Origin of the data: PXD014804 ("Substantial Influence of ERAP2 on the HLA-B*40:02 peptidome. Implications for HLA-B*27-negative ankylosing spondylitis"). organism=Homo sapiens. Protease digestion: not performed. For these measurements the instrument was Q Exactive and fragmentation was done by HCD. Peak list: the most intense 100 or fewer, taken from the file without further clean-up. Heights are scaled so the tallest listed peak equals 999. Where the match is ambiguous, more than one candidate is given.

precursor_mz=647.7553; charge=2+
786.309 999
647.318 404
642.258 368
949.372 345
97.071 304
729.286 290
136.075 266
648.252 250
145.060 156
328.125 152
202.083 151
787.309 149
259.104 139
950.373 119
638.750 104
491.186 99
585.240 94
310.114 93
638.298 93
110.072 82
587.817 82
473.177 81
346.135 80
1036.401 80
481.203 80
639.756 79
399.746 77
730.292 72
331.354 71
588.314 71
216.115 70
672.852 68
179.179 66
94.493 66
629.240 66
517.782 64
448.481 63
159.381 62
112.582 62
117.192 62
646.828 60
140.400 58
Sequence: SGGGSYGSGGGGGGHGS
How sure: 0.99
Other possibilities: n/a
Precursor mass error: -0.8 ppm; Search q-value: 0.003; Organism: Homo sapiens; Measured neutral mass: 1293.496 Da
Fragment matches: immonium H at 110.072, immonium Y at 136.075, b2 at 145.060, b3 at 202.083, b4 at 259.104, b5-H2O at 328.125, b5 at 346.135, b6-H2O at 491.186, y8 at 585.240, precursor-H2O++ at 638.750, y9 at 642.258, y10 at 729.286, y10 iso1 at 730.292, y11 at 786.309, y11 iso1 at 787.309, y12 at 949.372, y12 iso1 at 950.373, y13 at 1036.401